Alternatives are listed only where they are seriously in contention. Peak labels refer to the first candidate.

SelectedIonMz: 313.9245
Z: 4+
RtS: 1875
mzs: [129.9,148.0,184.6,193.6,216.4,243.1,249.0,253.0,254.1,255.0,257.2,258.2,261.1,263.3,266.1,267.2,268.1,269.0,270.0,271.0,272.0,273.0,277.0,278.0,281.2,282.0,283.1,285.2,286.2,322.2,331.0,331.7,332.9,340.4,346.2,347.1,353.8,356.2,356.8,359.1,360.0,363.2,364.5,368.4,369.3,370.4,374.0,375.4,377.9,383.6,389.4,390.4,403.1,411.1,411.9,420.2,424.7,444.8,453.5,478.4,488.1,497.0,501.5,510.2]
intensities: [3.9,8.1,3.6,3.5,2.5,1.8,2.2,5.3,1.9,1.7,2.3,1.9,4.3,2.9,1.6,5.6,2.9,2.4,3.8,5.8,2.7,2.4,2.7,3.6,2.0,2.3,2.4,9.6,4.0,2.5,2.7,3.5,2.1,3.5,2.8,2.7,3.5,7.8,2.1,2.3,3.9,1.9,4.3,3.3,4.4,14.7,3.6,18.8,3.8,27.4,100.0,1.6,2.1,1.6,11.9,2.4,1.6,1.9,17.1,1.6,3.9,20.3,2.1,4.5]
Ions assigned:
148.0,y1
261.1,y2
370.4,y9³⁺
389.4,y10³⁺
497.0,b9²⁺
Matches:
  SGRIQAKNHLE, 0.99
Calculated monoisotopic mass: 1251.6684 Da | Mass error: +0.4 ppm | Explained intensity: 37% | Taxon: Schizosaccharomyces pombe | Precursor neutral mass: 1251.669 Da | Order not shown by the fragments: R3-H9

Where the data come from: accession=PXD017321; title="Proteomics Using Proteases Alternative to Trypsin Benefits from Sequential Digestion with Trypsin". Derived from Schizosaccharomyces pombe OY26. Sample details: strain: oy26; material: whole cell lysate; extract: in-gel digest with GluC. Proteins were subjected to digestion with Glu-C. For these measurements the instrument was LTQ Orbitrap Elite and fragmentation was done by CID. Fragment tolerance: 0.5 m/z.